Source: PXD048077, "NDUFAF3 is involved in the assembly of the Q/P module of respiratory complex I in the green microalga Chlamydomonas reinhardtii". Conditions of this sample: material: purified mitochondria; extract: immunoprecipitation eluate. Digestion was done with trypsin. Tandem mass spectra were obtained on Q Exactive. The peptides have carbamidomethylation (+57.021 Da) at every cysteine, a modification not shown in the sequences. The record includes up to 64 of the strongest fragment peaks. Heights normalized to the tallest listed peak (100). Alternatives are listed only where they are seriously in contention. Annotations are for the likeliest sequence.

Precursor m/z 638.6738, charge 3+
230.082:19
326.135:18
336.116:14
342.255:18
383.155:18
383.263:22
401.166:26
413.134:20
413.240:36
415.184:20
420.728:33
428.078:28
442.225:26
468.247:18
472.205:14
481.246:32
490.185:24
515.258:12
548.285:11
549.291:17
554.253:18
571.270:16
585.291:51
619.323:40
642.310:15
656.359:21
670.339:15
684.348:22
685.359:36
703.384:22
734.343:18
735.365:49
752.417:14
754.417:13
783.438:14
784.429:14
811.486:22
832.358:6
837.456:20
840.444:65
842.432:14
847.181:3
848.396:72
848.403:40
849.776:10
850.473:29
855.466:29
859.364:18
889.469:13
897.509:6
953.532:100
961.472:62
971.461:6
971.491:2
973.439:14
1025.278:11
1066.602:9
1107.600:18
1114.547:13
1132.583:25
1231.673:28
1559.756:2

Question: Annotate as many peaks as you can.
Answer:
548.285 → y4
619.323 → y5 +A
734.343 → y6 +D
848.396 → y7 +N
961.472 → y8 +I
481.246 → y8++
472.205 → b5
585.291 → b6 +L
684.348 → b7 +V
783.438 → b8 +V
840.444 → b9 +G
953.532 → b10 +L
1066.602 → b11 +I
1114.547 → y10-NH3
656.359 → y12-H2O++
383.263 → internal VGLI
401.166 → internal VGDE
415.184 → internal GDEL

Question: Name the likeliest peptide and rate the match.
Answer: AVGDELVVGLINDAEIMR (0.99)

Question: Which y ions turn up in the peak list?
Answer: y4, y5, y6, y7 and y8.

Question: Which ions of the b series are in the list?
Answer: b5, b6, b7, b8, b9, b10 and b11.

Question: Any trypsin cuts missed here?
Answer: No missed cleavages.